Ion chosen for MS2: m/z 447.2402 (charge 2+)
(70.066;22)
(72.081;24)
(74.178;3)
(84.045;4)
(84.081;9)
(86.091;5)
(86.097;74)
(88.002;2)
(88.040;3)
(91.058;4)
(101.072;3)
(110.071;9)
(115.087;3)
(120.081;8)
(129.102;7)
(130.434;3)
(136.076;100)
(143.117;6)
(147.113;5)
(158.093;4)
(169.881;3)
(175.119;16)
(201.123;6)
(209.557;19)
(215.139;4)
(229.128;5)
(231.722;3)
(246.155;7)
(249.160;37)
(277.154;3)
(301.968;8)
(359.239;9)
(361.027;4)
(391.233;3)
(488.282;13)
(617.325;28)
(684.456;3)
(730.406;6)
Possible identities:
#1 YLEELAR, probability 0.98
Modified residues: none
Molecular formula: C40H64N10O13
Precursor mass error: +0.5 ppm
Explained intensity: 64%
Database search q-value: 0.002
Observed mass: 892.466 Da
Assignments: 84.05 = Imm-E-18 | 86.10 = Imm-L/I | 136.08 = Imm-Y | 158.09 = y_1-17 | 175.12 = y_1 | 229.13 = y_2-17 | 246.16 = y_2 | 249.16 = a_2 | 277.15 = b_2 | 359.24 = y_3 | 488.28 = y_4 | 617.33 = y_5 | 730.41 = y_6

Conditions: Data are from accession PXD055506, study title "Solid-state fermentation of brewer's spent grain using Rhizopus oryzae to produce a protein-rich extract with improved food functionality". Species in the dataset: Hordeum vulgare and Rhizopus arrhizus. Sample conditions: treatment: solid-state fermentation with Rhizopus oryzae. Peptides were generated by digestion with trypsin. Mass spectrometer: Q Exactive HF. Fragmentation method: HCD.